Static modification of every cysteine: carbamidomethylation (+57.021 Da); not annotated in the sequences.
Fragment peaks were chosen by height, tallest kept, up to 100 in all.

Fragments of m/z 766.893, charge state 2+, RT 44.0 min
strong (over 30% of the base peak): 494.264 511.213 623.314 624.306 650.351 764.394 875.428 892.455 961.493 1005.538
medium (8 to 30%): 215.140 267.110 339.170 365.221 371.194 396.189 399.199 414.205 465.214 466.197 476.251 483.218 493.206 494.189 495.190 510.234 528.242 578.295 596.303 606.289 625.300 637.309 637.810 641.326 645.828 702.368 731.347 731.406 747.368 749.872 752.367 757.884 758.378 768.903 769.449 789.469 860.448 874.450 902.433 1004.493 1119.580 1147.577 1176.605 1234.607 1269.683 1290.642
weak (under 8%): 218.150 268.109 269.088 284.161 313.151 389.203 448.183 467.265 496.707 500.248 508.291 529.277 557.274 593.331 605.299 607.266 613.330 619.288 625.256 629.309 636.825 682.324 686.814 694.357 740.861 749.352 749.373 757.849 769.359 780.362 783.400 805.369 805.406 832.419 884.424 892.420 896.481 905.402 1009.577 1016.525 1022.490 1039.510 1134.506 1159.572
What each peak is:
218.150 → y2
365.221 → y3
494.264 → y4
593.331 → y5
650.351 → y6
764.394 → y7
892.455 → y8
1005.538 → y9
1119.580 → y10
1176.605 → y11
1290.642 → y12
645.828 → y12++
702.368 → y13++
528.242 → b5
641.326 → b6
1039.510 → b10
476.251 → y4-H2O
747.368 → y7-NH3
874.450 → y8-H2O
875.428 → y8-NH3
1159.572 → y11-NH3
636.825 → y12-H2O++
637.309 → y12-NH3++
339.170 → b3-H2O
396.189 → b4-H2O
510.234 → b5-H2O
511.213 → b5-NH3
623.314 → b6-H2O
624.306 → b6-NH3
1022.490 → b10-NH3
215.140 → a2
500.248 → a5
613.330 → a6
757.884 → p-H2O++
758.378 → p-NH3++
399.199 → internal LNGN
637.810 → y12-NH3++ isotope
Shortlist:
- ELNGNIQNGVEFAK (prob. 0.99)
Calculated mass: 1531.7631 Da
Bond coverage: 12 of 13
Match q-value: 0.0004
Observed mass: 1531.771 Da

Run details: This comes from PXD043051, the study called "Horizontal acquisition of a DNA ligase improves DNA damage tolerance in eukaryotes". The sample under study is from Adineta vaga. Experimental condition: material: whole animal soluble protein extract. Digestion enzyme: trypsin. Spectra were acquired on timsTOF Pro.